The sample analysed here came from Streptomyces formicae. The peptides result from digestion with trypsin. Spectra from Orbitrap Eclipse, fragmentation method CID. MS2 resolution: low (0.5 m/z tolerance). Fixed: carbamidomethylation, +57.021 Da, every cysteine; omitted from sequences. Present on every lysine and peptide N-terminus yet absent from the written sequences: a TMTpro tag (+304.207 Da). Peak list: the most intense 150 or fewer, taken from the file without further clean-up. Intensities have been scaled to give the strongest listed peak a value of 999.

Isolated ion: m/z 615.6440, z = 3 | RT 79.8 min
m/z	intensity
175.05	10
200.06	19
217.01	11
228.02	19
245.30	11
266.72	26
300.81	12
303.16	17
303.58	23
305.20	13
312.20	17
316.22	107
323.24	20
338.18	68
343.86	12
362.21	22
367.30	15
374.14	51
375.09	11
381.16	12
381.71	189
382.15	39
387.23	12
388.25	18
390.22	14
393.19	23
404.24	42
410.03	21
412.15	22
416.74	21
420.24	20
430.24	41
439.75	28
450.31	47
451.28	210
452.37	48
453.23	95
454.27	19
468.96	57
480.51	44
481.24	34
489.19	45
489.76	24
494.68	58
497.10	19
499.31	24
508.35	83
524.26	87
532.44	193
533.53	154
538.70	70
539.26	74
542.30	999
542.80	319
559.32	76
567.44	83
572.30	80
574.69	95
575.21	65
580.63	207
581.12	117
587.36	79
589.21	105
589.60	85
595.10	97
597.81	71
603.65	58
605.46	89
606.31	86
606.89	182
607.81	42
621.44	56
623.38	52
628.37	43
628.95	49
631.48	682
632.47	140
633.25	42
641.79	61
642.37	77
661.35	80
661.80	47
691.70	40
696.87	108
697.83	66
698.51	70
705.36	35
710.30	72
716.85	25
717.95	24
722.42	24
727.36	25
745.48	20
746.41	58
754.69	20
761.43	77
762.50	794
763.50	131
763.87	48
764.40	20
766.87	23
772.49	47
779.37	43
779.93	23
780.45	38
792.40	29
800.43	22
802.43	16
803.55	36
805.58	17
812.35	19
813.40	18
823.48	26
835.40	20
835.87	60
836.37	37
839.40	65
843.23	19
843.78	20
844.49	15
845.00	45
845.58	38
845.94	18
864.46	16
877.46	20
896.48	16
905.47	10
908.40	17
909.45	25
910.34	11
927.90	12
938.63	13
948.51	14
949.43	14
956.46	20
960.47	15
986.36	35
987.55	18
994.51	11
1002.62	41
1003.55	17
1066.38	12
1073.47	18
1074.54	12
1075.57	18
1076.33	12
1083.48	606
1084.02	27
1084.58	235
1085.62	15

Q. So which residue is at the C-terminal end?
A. Arginine, symbol R.

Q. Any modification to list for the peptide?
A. None.

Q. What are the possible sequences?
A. VQVMPFEDAADYR (very high)

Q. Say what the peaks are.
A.
542.30  y9(2+)
762.50  b4
631.48  b3
1083.48  y9
532.44  b2
381.71  b4(2+)
632.47  b3 13C
763.50  b4 13C
696.87  b10(2+)
316.22  b3(2+)
453.23  y3
524.26  y4
710.30  y6
338.18  y2
839.40  y7
404.24  b1
986.36  y8
420.24  y7(2+)
454.27  y3 13C
987.55  y8 13C

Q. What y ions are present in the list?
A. y2, y3, y4, y6, y7, y8 and y9.

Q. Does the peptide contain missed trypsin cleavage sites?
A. The peptide contains none.